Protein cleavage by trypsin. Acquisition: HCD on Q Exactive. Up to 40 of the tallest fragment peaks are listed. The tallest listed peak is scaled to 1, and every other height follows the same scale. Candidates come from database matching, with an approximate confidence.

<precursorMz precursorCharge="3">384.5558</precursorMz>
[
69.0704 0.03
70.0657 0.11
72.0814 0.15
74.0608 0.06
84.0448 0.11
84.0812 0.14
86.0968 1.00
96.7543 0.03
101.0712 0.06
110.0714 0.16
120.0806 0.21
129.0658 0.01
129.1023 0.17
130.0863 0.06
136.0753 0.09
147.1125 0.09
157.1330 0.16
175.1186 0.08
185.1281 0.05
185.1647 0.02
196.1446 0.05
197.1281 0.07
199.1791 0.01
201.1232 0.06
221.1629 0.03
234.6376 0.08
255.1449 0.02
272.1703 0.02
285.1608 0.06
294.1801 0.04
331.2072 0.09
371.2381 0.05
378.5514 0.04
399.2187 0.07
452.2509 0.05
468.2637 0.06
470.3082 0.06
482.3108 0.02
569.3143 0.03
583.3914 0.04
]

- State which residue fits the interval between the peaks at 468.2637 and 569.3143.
  A difference of 101.0506 is observed; it matches threonine (T), residue mass 101.0477.

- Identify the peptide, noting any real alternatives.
  QLIDITHGVR
Probability correct: 99%
Also possible: nothing close

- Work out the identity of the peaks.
  175.1186 -> y(1); 331.2072 -> y(3); 468.2637 -> y(4); 234.6376 -> y(4)^2; 569.3143 -> y(5); 285.1608 -> y(5)^2; 399.2187 -> y(7)^2; 452.2509 -> b(4)-18; 101.0712 -> a(1); 378.5514 -> precursor-18^3; 72.0814 -> immonium V; 74.0608 -> immonium T; 84.0448 -> immonium Q-17; 86.0968 -> immonium L/I; 110.0714 -> immonium H